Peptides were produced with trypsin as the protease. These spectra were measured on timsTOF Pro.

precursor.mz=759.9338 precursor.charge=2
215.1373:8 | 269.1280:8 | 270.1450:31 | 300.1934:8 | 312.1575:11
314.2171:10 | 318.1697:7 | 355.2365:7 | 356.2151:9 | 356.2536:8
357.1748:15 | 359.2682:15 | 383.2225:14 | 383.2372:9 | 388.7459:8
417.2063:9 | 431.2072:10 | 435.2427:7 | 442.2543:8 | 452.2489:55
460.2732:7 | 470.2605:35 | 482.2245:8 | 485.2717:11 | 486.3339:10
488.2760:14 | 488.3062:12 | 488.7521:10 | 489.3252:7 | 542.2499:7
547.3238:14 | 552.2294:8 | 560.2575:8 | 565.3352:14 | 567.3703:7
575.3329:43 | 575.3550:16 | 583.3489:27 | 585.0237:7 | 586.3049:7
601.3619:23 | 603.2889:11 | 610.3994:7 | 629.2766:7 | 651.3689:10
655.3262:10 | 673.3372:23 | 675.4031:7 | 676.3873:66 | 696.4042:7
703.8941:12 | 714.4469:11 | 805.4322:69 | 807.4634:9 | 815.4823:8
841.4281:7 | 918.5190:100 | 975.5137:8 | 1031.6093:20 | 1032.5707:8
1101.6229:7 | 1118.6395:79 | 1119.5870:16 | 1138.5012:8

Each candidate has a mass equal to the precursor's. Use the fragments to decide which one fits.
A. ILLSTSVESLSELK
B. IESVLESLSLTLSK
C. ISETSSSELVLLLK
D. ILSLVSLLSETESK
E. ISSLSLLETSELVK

Answer: E, ISSLSLLETSELVK. For the b and y ions, the match counts are 3 for A, 0 for B, 1 for C, 0 for D and 10 for E.

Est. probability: 99%
Assigned peaks: 918.52 -> y8; 1118.64 -> y10; 805.43 -> y7; 676.39 -> y6; 470.26 -> b5-H2O; 270.15 -> b3-H2O; 583.35 -> b6-H2O; 601.36 -> b6; 1031.61 -> y9; 359.27 -> y3; 488.28 -> b5; 488.31 -> y4; 714.45 -> b7; 651.37 -> y12-NH3²⁺; 383.24 -> b4-H2O; 1101.62 -> y10-NH3